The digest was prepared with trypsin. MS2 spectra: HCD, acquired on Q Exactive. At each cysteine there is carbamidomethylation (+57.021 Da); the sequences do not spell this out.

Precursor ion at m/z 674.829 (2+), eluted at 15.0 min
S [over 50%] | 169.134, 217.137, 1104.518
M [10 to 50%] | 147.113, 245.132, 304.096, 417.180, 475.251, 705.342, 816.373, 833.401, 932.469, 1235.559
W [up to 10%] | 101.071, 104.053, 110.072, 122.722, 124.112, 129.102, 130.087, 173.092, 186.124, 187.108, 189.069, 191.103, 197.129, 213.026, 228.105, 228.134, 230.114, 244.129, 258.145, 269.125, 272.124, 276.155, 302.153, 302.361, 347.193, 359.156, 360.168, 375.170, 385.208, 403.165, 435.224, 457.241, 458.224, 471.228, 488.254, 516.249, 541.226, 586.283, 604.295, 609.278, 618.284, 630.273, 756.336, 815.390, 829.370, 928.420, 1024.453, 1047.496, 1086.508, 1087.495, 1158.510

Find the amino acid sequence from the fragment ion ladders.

Converting the precursor at m/z 674.829 (2+) to neutral mass gives 1347.643 Da.

Starting from water plus a proton (19.018), the y series reads from the C-terminus:
y1 147.113: +128.095 = K
y2 276.155: +129.042 = E
y3 347.193: +71.038 = A
y4 475.251: +128.058 = Q
y5 604.295: +129.044 = E
y6 705.342: +101.047 = T
y7 833.401: +128.059 = Q
y8 932.469: +99.068 = V
y9 1047.496: +115.027 = D
y10 1104.518: +57.022 = G
y11 1235.559: +131.041 = M
Last y ion to whole peptide (MH+): 113.09 = L/I

The b ions, taken from the N-terminus, build up from a proton (1.007):
b2 245.132: +244.125 = perhaps F + P, or L/I + M (order unknown)
b3 302.153: +57.021 = G
b4 417.180: +115.027 = D
b5 516.249: +99.069 = V

LMGDVQTEQAEK is the matched peptide, and its calculated mass is 1347.634 Da. These steps cannot tell L from I.

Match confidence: strong, 90%
Assigned peaks:
101.071	immonium Q
104.053	immonium M
129.102	y1-18
130.087	y1-17
147.113	y1
189.069	internal MG
217.137	a2
228.134	internal VQ
230.114	internal QT
245.132	b2
258.145	y2-18
272.124	internal GDV
276.155	y2
302.153	b3
304.096	internal MGD
347.193	y3
359.156	internal QTE
403.165	internal MGDV
417.180	b4
457.241	y4-18
458.224	y4-17
475.251	y4
488.254	a5
516.249	b5
586.283	y5-18
604.295	y5
609.278	y11-18^2
618.284	y11^2
705.342	y6
815.390	y7-18
816.373	y7-17
833.401	y7
932.469	y8
1047.496	y9
1086.508	y10-18
1087.495	y10-17
1104.518	y10
1235.559	y11